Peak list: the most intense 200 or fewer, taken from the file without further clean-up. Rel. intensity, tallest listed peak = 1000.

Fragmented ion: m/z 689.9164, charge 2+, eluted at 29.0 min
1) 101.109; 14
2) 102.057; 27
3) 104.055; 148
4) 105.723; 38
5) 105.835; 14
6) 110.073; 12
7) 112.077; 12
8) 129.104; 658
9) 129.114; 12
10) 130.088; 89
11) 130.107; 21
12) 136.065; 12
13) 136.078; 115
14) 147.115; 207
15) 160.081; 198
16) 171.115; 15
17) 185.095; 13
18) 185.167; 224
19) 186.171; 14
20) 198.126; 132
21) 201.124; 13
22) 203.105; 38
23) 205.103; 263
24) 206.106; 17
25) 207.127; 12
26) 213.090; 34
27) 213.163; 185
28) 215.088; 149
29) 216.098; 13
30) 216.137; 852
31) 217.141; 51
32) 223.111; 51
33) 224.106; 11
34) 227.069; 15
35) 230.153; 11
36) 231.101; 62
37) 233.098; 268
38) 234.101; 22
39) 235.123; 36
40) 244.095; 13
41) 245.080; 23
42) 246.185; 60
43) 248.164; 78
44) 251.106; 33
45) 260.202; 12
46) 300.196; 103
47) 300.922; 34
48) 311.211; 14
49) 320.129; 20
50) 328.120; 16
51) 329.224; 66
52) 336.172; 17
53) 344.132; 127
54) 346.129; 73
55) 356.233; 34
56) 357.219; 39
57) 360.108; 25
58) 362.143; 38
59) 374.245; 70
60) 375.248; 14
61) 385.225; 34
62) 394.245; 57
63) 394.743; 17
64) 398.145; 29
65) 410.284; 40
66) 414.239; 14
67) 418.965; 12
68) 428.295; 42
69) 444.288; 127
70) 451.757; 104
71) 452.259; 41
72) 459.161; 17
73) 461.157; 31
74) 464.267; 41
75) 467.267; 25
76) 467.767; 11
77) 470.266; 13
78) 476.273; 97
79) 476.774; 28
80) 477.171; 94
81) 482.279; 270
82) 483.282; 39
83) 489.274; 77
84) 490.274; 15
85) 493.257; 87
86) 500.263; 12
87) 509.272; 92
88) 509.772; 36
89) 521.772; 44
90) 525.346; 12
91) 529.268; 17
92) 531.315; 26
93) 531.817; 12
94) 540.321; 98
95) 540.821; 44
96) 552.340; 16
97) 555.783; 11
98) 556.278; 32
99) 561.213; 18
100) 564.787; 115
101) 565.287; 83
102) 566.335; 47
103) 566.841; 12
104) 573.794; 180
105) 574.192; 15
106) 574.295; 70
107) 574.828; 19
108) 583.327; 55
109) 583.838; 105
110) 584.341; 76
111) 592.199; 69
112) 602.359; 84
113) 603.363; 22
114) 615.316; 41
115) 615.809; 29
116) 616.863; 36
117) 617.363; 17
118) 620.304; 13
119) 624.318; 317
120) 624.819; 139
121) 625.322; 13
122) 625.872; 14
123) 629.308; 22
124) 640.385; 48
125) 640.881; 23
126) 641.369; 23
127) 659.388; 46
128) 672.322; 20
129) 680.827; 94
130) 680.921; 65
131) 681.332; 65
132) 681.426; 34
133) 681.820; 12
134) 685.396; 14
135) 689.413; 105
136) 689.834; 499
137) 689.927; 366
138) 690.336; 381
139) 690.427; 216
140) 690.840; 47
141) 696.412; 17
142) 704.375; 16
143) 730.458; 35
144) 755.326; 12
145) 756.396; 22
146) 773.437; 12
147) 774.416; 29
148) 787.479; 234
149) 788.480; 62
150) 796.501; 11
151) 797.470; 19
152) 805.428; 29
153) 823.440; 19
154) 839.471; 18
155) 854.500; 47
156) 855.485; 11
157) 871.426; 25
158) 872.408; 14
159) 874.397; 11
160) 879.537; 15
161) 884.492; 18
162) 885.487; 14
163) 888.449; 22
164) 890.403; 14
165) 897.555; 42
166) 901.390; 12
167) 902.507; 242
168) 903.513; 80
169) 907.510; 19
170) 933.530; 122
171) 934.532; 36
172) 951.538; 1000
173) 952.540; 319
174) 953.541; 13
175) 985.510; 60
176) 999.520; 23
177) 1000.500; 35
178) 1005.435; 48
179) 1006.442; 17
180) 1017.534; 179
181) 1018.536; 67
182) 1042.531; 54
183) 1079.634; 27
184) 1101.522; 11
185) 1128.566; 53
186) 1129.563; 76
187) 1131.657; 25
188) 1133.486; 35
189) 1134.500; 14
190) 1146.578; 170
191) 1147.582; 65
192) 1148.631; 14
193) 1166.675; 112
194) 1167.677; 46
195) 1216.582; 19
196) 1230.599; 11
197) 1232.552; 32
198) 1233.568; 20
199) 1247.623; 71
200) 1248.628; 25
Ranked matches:
1. VLSKPGTITPHTK - firm, 99%
Elemental formula: C62H107N17O18; Matched intensity: 33%; Backbone bonds with an ion: 12 of 12; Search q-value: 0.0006; Source protein: Elongation factor Tu (tuf, A0A2R7ZTT3); Species: Carnobacterium divergens; Measured neutral mass: 1377.818 Da; Order not shown by the fragments: none
Peaks accounted for:
101.109	imm. K
110.073	imm. H
129.104	y1-H2O+
130.088	y1-NH3+
130.107	y1-H2O+ 13C
147.115	y1+
185.167	a2+
186.171	a2+ 13C
213.163	b2+
230.153	y2-H2O+
248.164	y2+
300.196	b3+
311.211	int LSK-H2O
329.224	int LSK
336.172	int TPH
385.225	y3+
410.284	b4-H2O+
428.295	b4+
464.267	y4-H2O+
467.267	y9-H2O++
467.767	y9-H2O++ 13C
470.266	int PGTIT
476.273	y9++
476.774	y9++ 13C
482.279	y4+
483.282	y4+ 13C
525.346	b5+
531.315	y10-H2O++
531.817	y10-H2O++ 13C
540.321	y10++
540.821	y10++ 13C
566.335	b11++
566.841	b11++ 13C
574.828	y11-H2O++
583.327	y5+
583.838	y11++
584.341	y11++ 13C
616.863	b12++
617.363	b12++ 13C
640.385	y12++
640.881	y12++ 13C
696.412	y6+
796.501	b8+
797.470	y7+
879.537	b9-H2O+
897.555	b9+
933.530	y9-H2O+
934.532	y9-H2O+ 13C
951.538	y9+
952.540	y9+ 13C
953.541	y9+ 13C2
1079.634	y10+
1166.675	y11+
1167.677	y11+ 13C

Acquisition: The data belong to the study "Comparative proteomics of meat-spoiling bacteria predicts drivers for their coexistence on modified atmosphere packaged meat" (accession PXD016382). Conditions of this sample: material: bacterial cells; medium: meat simulation medium; time: exponential growth phase. Peptides were produced with trypsin as the protease. Fragment spectra were generated by HCD and measured on Q Exactive HF-X.